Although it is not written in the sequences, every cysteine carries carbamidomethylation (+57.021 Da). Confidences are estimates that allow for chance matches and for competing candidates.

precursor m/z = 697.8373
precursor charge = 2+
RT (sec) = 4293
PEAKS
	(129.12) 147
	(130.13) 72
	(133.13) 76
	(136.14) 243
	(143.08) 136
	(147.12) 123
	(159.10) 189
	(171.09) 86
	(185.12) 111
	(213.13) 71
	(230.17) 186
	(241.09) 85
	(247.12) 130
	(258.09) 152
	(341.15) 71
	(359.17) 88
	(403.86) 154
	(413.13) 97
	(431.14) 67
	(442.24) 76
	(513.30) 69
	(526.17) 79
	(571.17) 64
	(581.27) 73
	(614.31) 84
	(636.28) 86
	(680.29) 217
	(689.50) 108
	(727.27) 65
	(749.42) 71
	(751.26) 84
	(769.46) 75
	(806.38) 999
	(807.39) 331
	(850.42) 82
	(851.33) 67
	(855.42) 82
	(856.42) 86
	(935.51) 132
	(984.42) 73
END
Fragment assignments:
581.27 y5
806.38 y7 +PQ
403.86 y7^2
935.51 y8 +E
258.09 b2 +WA
359.17 b3 +T
341.15 b3-H2O
442.24 b4-H2O
571.17 b5-H2O
230.17 a2
807.39 y7 M+1
Hits: {"WATTEPQFTASR": "90%"}
Modifications: none | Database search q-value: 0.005 | Protein: 5-cytosine rRNA methyltransferase NSUN4 (Nsun4, Q9CZ57) | Position in protein: 31-42 | Residues the ladder does not order: W1-A2, P6-Q7, F8-R12

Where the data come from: The material is from Mus musculus. Conditions of this sample: material: foetal testis; time: embryonic day 16.5; genotype: wild type; treatment: benzonase; extract: anti-HA immunoprecipitation. The digest was prepared with trypsin. Mass spectrometer Orbitrap Fusion Lumos, fragmentation HCD. Fragments were measured at unit resolution, so match them within 0.5 m/z.